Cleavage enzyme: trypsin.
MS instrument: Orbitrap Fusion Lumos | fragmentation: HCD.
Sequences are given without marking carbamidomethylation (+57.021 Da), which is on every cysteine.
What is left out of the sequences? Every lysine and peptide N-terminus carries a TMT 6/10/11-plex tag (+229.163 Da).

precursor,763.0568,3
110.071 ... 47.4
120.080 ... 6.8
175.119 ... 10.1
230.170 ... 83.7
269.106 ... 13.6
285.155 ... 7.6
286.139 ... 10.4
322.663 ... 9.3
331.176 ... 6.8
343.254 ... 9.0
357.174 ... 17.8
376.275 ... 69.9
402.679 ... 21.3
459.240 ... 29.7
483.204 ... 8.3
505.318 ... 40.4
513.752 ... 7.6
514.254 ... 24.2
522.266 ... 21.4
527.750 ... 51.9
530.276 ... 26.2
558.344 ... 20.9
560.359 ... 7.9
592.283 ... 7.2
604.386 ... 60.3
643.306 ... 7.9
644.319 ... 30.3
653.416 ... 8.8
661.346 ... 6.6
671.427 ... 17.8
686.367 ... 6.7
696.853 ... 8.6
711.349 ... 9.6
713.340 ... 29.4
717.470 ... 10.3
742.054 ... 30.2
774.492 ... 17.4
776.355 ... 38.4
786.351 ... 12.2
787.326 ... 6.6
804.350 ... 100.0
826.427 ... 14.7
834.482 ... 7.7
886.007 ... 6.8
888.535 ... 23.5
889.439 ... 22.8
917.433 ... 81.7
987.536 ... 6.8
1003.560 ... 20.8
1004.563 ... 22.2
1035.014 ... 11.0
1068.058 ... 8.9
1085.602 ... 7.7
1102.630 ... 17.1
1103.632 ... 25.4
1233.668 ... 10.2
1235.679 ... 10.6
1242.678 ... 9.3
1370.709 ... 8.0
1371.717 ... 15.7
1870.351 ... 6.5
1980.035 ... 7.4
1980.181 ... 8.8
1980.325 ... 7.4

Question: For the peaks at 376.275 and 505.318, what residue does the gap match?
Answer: For a gap of 129.043, the match is glutamate (E), with residue mass 129.043.

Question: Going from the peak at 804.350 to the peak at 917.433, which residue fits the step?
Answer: Gap of 113.083 observed, consistent with residue mass 113.084 for leucine or isoleucine (L/I).

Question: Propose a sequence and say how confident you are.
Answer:
  NDANCIHMVDNGIVEK, probability 0.99

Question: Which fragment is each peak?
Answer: {"y1": 376.275, "y2": 505.318, "y3": 604.386, "y4": 717.470, "y5": 774.492, "y6": 888.535, "y7": 1003.560, "y8": 1102.630, "y9": 1233.668, "b2": 459.240, "b3": 530.276, "b4": 644.319, "b5": 804.350, "b6": 917.433, "b7++": 527.750, "y8-NH3": 1085.602, "b5-NH3": 787.326, "a5": 776.355, "a6": 889.439, "int HM": 269.106, "int NGI": 285.155, "int HMVD": 483.204, "Imm-H": 110.071, "whole tag": 230.170, "y7 isotope": 1004.563}